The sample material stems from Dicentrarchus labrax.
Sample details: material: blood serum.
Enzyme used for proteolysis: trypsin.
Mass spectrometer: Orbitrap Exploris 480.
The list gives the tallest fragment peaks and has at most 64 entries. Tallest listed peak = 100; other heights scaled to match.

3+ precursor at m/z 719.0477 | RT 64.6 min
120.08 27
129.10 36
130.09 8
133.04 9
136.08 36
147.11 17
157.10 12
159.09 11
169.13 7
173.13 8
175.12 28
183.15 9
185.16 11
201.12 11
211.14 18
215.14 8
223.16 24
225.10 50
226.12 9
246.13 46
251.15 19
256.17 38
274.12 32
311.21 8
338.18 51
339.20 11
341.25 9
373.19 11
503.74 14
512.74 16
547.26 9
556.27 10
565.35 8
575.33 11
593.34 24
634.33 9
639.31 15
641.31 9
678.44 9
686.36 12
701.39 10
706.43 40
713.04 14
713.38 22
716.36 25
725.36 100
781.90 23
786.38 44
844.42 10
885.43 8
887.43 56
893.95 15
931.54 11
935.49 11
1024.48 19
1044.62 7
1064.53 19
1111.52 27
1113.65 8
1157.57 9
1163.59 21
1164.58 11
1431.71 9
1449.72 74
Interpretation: VGVISHIPAGISHTFSFTER
Est. probability: 0.99
Molecular formula: C98H151N27O28; Calculated monoisotopic mass: 2154.1222 Da; Explained intensity: 72%; Bonds covered: 13 of 19; Taxon: Dicentrarchus labrax; Neutral mass: 2154.121 Da
Peak assignments:
120.08 27 immonium F
129.10 36 a2
130.09 8 none
133.04 9 none
136.08 36 none
147.11 17 none
157.10 12 b2
159.09 11 none
169.13 7 none
173.13 8 int. IS-CO
175.12 28 y1
183.15 9 int. IP-CO
185.16 11 none
201.12 11 int. IS
211.14 18 int. IP
215.14 8 none
223.16 24 int. HI-CO
225.10 50 int. SH
226.12 9 none
246.13 46 none
251.15 19 int. HI
256.17 38 b3
274.12 32 none
311.21 8 none
338.18 51 int. ISH
339.20 11 none
341.25 9 none
373.19 11 none
503.74 14 y8-H2O++
512.74 16 y8++
547.26 9 y9-H2O++
556.27 10 y9++
565.35 8 none
575.33 11 b6-H2O
593.34 24 b6
634.33 9 none
639.31 15 y5
641.31 9 y11++
678.44 9 none
686.36 12 none
701.39 10 none
706.43 40 b7
713.04 14 precursor-H2O+++
713.38 22 precursor-NH3+++
716.36 25 y13-H2O++
725.36 100 y13++
781.90 23 y14++
786.38 44 y6
844.42 10 none
885.43 8 y16-NH3++
887.43 56 y7
893.95 15 y16++
931.54 11 b10
935.49 11 none
1024.48 19 y8
1044.62 7 b11
1064.53 19 none
1111.52 27 y9
1113.65 8 b12-H2O
1157.57 9 none
1163.59 21 none
1164.58 11 none
1431.71 9 y13-H2O
1449.72 74 y13